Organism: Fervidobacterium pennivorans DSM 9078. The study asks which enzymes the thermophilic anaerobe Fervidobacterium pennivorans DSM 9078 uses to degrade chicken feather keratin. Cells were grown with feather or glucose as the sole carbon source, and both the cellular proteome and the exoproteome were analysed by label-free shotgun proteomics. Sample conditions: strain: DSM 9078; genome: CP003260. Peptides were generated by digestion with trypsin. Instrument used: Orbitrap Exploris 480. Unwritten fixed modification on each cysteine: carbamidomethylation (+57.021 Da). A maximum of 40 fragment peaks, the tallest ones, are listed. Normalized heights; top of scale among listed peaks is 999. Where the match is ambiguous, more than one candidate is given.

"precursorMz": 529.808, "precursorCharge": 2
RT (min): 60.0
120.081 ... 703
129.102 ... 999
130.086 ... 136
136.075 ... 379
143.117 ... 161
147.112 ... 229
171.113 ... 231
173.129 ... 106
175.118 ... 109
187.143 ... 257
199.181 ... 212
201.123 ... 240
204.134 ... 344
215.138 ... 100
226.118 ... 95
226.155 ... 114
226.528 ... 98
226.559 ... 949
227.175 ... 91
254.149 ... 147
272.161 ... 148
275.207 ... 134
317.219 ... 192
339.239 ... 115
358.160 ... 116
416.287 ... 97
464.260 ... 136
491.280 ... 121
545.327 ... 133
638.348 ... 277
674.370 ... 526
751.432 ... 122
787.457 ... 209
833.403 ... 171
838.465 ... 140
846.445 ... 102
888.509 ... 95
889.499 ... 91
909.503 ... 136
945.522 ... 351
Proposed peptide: LGTIEEVIGK
P(correct): 0.75
Close rivals: IGTIEEVLGK (0.25)
Ion assignments (first sequence): 129.102 -> y1-H2O | 130.086 -> y1-NH3 | 143.117 -> a2 | 147.112 -> y1 | 171.113 -> b2 | 204.134 -> y2 | 254.149 -> b3-H2O | 272.161 -> b3 | 317.219 -> y3 | 358.160 -> int(EEV) | 416.287 -> y4 | 464.260 -> y9-H2O++ | 545.327 -> y5 | 674.370 -> y6 | 787.457 -> y7 | 888.509 -> y8 | 945.522 -> y9